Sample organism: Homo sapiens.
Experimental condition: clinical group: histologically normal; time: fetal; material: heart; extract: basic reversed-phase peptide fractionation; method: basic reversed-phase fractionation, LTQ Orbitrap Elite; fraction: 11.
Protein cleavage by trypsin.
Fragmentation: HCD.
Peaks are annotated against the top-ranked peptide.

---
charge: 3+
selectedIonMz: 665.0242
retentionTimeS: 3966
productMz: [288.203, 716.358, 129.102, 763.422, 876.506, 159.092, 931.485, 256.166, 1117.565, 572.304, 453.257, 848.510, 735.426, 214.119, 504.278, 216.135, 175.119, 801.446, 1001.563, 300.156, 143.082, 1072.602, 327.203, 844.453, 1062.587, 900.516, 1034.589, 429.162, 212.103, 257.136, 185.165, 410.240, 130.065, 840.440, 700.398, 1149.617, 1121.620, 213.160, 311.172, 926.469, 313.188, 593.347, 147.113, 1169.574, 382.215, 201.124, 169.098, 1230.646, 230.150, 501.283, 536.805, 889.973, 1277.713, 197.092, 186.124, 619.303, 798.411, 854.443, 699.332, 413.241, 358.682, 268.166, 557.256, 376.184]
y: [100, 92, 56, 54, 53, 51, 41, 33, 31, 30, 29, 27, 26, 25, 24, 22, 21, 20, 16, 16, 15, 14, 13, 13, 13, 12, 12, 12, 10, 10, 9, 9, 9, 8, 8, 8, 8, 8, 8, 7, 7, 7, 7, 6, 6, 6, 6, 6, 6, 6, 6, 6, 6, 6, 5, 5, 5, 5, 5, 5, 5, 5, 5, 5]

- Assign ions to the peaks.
  y1 +R (175.12), y2 +L (288.20), y4 +TD (504.28), y5 +D (619.30), y6 +P (716.36), y6++ (358.68), y7 +K (844.45), y8 +S (931.49), y9 +W (1117.57), y10 +L (1230.65), b2 +[Carbamyl]-GR (257.14), b4 +PV (453.26), b7 +PNV (763.42), b7++ (382.22), b8 +L (876.51), b9 +W (1062.59), b10 +S (1149.62), b11 +K (1277.71), y6-NH3 (699.33), a7 (735.43), a8 (848.51), a9 (1034.59), a10 (1121.62), internal VL-CO (185.17), internal NV-CO (186.12), internal PN (212.10), internal VL (213.16), internal NV (214.12), internal SK (216.14), internal VPN (311.17), internal SKP (313.19), internal NVL (327.20), internal VPNV (410.24), internal PDTD (429.16), immonium W (159.09)

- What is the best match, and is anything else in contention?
  * [Carbamyl]-GRPVPNVLWSKPDTDLR (prob. 99%)